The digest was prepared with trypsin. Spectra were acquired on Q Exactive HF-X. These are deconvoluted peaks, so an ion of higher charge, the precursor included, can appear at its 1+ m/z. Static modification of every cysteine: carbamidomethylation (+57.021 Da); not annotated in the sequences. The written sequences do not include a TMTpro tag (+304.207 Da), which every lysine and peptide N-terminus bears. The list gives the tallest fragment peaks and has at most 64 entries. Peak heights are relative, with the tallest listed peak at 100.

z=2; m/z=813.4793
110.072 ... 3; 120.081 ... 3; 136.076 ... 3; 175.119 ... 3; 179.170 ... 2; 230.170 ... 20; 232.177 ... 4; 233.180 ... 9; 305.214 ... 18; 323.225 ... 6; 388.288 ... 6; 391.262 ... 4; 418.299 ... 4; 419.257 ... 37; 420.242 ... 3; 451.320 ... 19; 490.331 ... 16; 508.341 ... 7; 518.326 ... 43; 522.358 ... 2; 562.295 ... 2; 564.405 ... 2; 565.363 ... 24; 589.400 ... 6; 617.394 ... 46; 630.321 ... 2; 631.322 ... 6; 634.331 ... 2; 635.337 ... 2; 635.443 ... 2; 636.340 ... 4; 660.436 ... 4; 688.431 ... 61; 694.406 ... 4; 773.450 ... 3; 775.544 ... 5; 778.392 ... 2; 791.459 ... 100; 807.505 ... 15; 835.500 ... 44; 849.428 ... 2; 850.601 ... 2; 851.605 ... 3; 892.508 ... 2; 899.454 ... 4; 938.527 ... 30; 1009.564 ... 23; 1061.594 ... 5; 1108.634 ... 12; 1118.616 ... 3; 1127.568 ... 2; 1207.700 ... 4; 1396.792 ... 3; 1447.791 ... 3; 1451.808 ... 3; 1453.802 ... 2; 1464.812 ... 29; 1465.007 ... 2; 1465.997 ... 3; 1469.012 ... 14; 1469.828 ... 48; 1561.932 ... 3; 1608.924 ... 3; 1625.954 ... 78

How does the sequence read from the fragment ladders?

Precursor m/z = 813.4793, charge = 2+, neutral mass = 1624.944 Da.

Take water plus a proton (19.018) as the start and read the y series from the C-terminus:
y1 451.320: +432.302 = K(+304.21)
y2 508.341: +57.021 = G
y3 565.363: +57.022 = G
y4 694.406: +129.043 = E
y5 791.459: +97.053 = P
y6 938.527: +147.068 = F
y7 1009.564: +71.037 = A
y8 1108.634: +99.070 = V
y9 1207.700: +99.066 = V
From the last y ion up to MH+: 418.25 = N with the terminal +304.21

b ions read from the N-terminal end; the starting point is a proton (1.007):
b1 419.257: +418.250 = N with the terminal +304.21
b2 518.326: +99.069 = V
b3 617.394: +99.068 = V
b4 688.431: +71.037 = A
b5 835.500: +147.069 = F
b7 1061.594: +226.094 = a gap (could be E + P, in either order)
b8 1118.616: +57.022 = G
End of the b ladder to MH+ - H2O: 489.32 = a gap (could be G + K(+304.21), in either order)

The match is NVVAFPEGGK (calculated mass 1624.943 Da).

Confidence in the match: confident, 99%
Annotation: 120.081 is imm(F) | 305.214 is whole tag | 391.262 is a(1) | 419.257 is b(1) | 451.320 is y(1) | 490.331 is a(2) | 508.341 is y(2) | 518.326 is b(2) | 565.363 is y(3) | 589.400 is a(3) | 617.394 is b(3) | 660.436 is a(4) | 688.431 is b(4) | 694.406 is y(4) | 773.450 is y(5)-H2O | 791.459 is y(5) | 807.505 is a(5) | 835.500 is b(5) | 938.527 is y(6) | 1009.564 is y(7) | 1061.594 is b(7) | 1108.634 is y(8) | 1118.616 is b(8) | 1207.700 is y(9) | 1625.954 is precursor